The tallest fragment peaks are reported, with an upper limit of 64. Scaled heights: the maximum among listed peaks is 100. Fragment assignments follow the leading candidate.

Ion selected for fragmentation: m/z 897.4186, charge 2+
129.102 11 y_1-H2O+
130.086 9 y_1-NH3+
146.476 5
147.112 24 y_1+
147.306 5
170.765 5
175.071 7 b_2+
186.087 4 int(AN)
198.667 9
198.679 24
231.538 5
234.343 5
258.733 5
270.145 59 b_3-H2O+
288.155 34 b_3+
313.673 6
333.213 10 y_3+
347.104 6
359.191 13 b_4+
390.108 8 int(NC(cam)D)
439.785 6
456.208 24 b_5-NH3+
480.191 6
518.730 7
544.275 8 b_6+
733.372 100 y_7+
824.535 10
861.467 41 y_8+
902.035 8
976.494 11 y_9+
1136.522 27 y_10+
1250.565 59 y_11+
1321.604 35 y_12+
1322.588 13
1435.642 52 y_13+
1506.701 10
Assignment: SSLANANC(cam)DKPSSESVK
Confidence: very high
Calculated mass: 1792.8261 Da | Mass error: -1.9 ppm | Explained intensity: 80% | Residues the ladder does not order: P11-E14, S15-V16

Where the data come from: This sample is of Schistosoma mansoni origin. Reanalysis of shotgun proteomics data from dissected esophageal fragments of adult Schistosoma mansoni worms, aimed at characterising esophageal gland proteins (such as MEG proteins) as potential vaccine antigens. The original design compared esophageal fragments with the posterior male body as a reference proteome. Sample conditions: material: esophageal fragment of adult worm; time: adult, 45 days after mouse infection. Protein cleavage by trypsin. The peptides were measured on Q Exactive HF.